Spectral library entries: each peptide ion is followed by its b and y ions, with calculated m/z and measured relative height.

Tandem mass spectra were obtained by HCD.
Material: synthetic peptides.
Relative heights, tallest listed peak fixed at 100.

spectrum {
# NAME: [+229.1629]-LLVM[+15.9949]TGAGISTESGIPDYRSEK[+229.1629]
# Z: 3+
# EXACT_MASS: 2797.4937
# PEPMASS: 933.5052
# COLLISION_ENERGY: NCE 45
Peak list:
343.254  100 b1, 456.338  72 b2, 911.515  49 y5, 456.261  48 y5^2+, 555.407  45 b3
592.350  26 y3, 376.276  25 y1, 1123.594  15 y7, 755.391  14 y11^2+, 505.318  8 y2
562.301  6 y7^2+, 988.570  6 b8, 690.870  5 y10^2+, 702.442  5 b4, 1293.700  5 y9
1380.732  5 y10, 860.511  4 b6, 998.513  4 y17^2+, 647.354  3 y9^2+, 849.431  3 y13^2+
931.548  3 b7, 1026.542  3 y6, 374.729  2 y4^2+, 803.490  2 b5, 1236.679  2 y8
1509.775  2 y11, 1610.822  2 y12, 1697.854  2 y13, 748.451  1 y4, 934.484  1 y15^2+
}

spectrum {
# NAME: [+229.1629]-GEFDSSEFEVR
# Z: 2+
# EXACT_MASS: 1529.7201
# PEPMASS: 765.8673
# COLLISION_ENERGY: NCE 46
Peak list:
175.119  100 y1, 678.330  70 b4, 274.187  66 y2, 416.234  47 b2, 287.192  23 b1
852.394  23 b6, 853.405  22 y7, 765.362  21 b5, 563.303  19 b3, 981.436  18 b7
550.298  13 y4, 679.341  12 y5, 766.373  6 y6, 403.230  2 y3, 968.432  2 y8
}

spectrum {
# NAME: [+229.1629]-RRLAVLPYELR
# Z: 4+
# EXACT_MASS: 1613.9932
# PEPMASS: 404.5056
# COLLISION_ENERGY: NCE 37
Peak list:
413.285  100 b5^2+, 469.827  78 b6^2+, 288.203  75 y2, 580.309  74 y4, 417.246  64 y3
363.750  60 b4^2+, 677.362  55 y5, 175.119  50 y1, 242.836  17 b4^3+, 825.562  14 b5
275.859  12 b5^3+, 328.232  10 b3^2+, 313.554  9 b6^3+, 339.184  7 y5^2+, 271.690  6 b2^2+
726.494  6 b4, 219.157  4 b3^3+, 518.353  4 b7^2+, 181.462  3 b2^3+, 345.904  3 b7^3+
599.885  3 b8^2+, 386.271  2 b1
}

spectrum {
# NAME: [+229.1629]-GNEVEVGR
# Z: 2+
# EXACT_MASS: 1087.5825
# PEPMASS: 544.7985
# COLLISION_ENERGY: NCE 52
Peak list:
530.277  100 b3, 175.119  57 y1, 401.235  30 b2, 331.209  28 y3, 629.346  23 b4
758.388  15 b5, 232.140  14 y2, 287.192  11 b1, 559.320  11 y5, 460.251  6 y4
688.362  2 y6
}

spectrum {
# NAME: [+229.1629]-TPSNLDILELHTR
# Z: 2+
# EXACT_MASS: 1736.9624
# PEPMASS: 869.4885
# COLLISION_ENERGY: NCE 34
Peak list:
331.218  100 b1, 1407.759  45 y12, 881.520  38 y7, 857.457  33 b6, 526.310  29 y4
175.119  21 y1, 768.436  10 y6, 996.547  10 y8, 1212.667  10 b9, 276.167  9 y2
413.226  9 y3, 970.541  9 b7, 629.346  7 b4, 1325.751  7 b10, 655.352  5 y5
704.383  5 y12^2+, 1083.625  5 b8, 1109.631  5 y9, 1310.706  5 y11, 515.303  3 b3
742.430  3 b5, 782.433  3 b12^2+, 1223.674  3 y10, 1563.858  3 b12, 731.909  2 b11^2+
}

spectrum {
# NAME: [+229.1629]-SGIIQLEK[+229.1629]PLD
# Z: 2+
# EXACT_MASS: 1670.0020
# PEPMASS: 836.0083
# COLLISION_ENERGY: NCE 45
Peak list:
487.308  100 b3, 728.450  66 b5, 600.392  55 b4, 701.440  20 y4, 841.534  17 b6
970.577  15 b7, 344.182  11 y3, 247.129  6 y2, 943.566  6 y6, 664.421  3 b8^2+
830.482  3 y5, 472.287  1 y6^2+
}